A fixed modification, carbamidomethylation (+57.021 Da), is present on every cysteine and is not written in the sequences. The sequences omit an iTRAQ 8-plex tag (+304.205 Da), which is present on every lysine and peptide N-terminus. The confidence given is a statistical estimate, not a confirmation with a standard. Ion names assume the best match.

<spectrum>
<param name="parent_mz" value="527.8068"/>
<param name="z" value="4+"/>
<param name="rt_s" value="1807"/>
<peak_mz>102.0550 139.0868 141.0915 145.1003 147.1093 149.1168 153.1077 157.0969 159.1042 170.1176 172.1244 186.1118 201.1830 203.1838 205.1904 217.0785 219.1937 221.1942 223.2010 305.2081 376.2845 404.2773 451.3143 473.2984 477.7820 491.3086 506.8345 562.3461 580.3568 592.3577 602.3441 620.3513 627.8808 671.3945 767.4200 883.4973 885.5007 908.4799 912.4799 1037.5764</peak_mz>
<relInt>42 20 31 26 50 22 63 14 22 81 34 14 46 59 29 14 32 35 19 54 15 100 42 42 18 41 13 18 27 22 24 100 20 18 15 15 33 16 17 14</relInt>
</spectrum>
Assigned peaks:
* 451.3143 = y(1) +K
* 580.3568 = y(2) +E
* 506.8345 = y(3)^2+ +K
* 627.8808 = y(6)^2+ +GAN
* 671.3945 = y(7)^2+ +S
* 404.2773 = b(1) +V
* 491.3086 = b(2) +S
* 620.3513 = b(3) +E
* 767.4200 = b(4) +F
* 562.3461 = y(2)-18
* 473.2984 = b(2)-18
* 602.3441 = b(3)-18
* 376.2845 = a(1)
* 592.3577 = a(3)
* 102.0550 = Imm-E
* 305.2081 = tag ion
Assignment: VSEFSGANKEK
How sure: 0.99
Modifications: only the fixed ones | Matched intensity: 45% | Cleavages seen: 8 of 10 | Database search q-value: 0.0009 | Observed mass: 2107.198 Da | Order not fixed by the main ion series: G6-N8

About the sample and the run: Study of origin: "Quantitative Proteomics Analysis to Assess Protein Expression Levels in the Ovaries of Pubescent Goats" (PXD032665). Taxonomy: Capra hircus. Sample details: strain: Anhui white goat; material: ovary; itraq mix: prepubertal and pubertal ovaries. The protein sample was treated with trypsin for digestion. MS used: Q Exactive HF.